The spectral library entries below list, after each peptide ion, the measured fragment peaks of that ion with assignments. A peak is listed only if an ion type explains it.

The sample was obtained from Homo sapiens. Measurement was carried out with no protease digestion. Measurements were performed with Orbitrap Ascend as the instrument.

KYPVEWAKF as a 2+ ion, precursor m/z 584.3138
[120.081, 34] "immonium F"
[136.076, 28] "immonium Y"
[166.087, 13] "y1"
[169.134, 4] "int PV-CO"
[197.128, 6] "int PV"
[274.155, 5] "b2-H2O"
[275.139, 5] "b2-NH3"
[292.165, 10] "b2"
[294.182, 7] "y2"
[326.172, 9] "int PVE"
[512.251, 7] "int PVEW"
[551.298, 4] "y4"
[680.341, 5] "y5"
[711.383, 6] "int PVEWAK"
[803.411, 4] "b6"
[874.447, 13] "b7"
[876.462, 100] "y7"
[1039.529, 21] "y8"
[1167.617, 45] "precursor"
Confidence in the match: 99%

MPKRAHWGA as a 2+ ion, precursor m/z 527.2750
[110.071, 66] "immonium H"
[333.157, 17] "y3"
[721.392, 42] "b6"
[879.474, 28] "a7"
[907.475, 75] "b7"
[922.508, 100] "y8"
[964.497, 25] "b8"
Confidence in the match: 99%

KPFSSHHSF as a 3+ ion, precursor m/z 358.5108
[110.071, 56] "immonium H"
[120.081, 100] "immonium F"
[166.086, 14] "y1"
[217.134, 68] "int PF-CO"
[225.099, 17] "int SH"
[245.129, 12] "int PF"
[253.118, 13] "y2"
[275.125, 13] "int HH"
[372.167, 15] "y3-H2O"
[449.189, 12] "int SSHH"
[464.212, 8] "y8-H2O++"
[527.236, 7] "y4"
[556.251, 13] "int PFSSH"
[596.260, 12] "y5-H2O"
[614.271, 8] "y5"
[683.291, 33] "y6-H2O"
[684.352, 7] "b6"
[693.313, 9] "int PFSSHH"
[701.301, 44] "y6"
[830.360, 16] "y7-H2O"
[848.369, 45] "y7"
[945.422, 28] "y8"
Confidence in the match: 99%